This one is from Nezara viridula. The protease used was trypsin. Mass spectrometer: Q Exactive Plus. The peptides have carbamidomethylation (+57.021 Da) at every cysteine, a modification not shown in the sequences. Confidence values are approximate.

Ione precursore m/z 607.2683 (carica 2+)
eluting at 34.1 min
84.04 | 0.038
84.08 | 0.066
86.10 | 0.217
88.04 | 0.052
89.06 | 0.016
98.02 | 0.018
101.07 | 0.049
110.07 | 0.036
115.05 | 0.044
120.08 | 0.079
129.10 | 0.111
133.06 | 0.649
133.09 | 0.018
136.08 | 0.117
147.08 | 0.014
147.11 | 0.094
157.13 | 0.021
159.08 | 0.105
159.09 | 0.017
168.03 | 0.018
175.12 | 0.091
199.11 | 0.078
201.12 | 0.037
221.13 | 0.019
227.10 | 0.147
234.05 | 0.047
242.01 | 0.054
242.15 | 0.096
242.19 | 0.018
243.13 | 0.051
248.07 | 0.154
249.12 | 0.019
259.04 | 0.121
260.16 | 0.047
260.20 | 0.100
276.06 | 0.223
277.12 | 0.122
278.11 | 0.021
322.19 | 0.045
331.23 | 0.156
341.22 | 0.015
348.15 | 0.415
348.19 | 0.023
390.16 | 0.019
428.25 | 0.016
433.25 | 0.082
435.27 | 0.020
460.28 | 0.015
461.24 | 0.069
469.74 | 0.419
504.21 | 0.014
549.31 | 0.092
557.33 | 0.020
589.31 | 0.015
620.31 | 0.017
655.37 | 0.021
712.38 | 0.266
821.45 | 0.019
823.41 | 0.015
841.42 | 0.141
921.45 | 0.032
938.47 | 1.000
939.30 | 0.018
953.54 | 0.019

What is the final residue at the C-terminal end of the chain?
R (arginine).

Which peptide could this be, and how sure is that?
DCPEYNIFR
Confidence in the match: almost certain
Other candidates: none in contention

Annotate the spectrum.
[(84.04, "imm(E-H2O)"), (86.10, "imm(L/I)"), (88.04, "a(1)"), (120.08, "imm(F)"), (136.08, "imm(Y)"), (175.12, "y(1)"), (199.11, "PE-CO internal"), (227.10, "PE internal"), (248.07, "a(2)"), (276.06, "b(2)"), (278.11, "YN internal"), (322.19, "y(2)"), (390.16, "PEY internal"), (435.27, "y(3)"), (469.74, "y(7)^2"), (504.21, "PEYN internal"), (549.31, "y(4)"), (712.38, "y(5)"), (823.41, "y(6)-H2O"), (841.42, "y(6)"), (921.45, "y(7)-NH3"), (938.47, "y(7)")]

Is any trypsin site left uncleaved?
No missed cleavages.